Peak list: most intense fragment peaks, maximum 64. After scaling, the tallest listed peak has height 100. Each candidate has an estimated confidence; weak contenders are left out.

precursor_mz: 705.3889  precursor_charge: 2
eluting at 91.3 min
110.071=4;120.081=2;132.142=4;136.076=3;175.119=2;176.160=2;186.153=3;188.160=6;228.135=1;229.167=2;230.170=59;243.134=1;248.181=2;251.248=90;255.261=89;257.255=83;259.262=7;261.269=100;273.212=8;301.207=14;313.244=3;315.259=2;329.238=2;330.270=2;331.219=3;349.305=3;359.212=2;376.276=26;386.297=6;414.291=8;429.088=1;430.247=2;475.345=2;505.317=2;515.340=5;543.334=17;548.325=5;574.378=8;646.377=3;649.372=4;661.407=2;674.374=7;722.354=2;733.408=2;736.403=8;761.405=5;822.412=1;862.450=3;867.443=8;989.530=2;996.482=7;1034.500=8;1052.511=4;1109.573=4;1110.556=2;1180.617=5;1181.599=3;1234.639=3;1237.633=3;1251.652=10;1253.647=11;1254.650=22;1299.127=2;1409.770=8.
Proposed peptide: [TMT6plex]-ALEMSTGDK[TMT6plex]
Chance of being right: 0.99
Mods: a TMT 6/10/11-plex tag on the N-terminus and a TMT 6/10/11-plex tag on K9 | Calculated monoisotopic mass: 1408.7638 Da | Precursor mass error: -0.4 ppm | Backbone bonds with an ion: 7 of 8 | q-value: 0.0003 | Source protein: Outer dynein arm-docking complex subunit 4 (MGAL_10B020476, A0A8B6DRX3) | Protein's organism: Mytilus galloprovincialis | Observed mass: 1408.763 Da | Order not fixed by the main ion series: G7-D8
Fragment matches:
230.170: whole tag
273.212: a(1)
301.207: b(1)
376.276: y(1)
386.297: a(2)
414.291: b(2)
515.340: a(3)
543.334: b(3)
548.325: y(3)
646.377: a(4)
649.372: y(4)
674.374: b(4)
733.408: a(5)
736.403: y(5)
761.405: b(5)
862.450: b(6)
867.443: y(6)
996.482: y(7)
1034.500: b(8)
1109.573: y(8)
1409.770: precursor

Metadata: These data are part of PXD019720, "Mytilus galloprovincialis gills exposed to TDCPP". Sample from Mytilus galloprovincialis. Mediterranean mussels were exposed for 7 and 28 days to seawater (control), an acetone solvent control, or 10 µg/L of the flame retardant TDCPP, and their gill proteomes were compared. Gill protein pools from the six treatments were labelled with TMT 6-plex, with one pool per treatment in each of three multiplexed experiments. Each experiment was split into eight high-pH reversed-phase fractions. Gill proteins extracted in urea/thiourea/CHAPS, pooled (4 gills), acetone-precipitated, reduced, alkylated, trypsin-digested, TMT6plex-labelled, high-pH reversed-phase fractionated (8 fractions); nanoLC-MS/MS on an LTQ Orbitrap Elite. Recorded for this sample: run type: fraction series; material: gills; mixed conditions: control, solvent control (acetone) and TDCPP 10 µg/L at 7 and 28 days; extract: high pH reversed-phase peptide fraction; fraction: fraction 4. Protein digestion was performed with trypsin. Mass spectrometer used: LTQ Orbitrap Elite.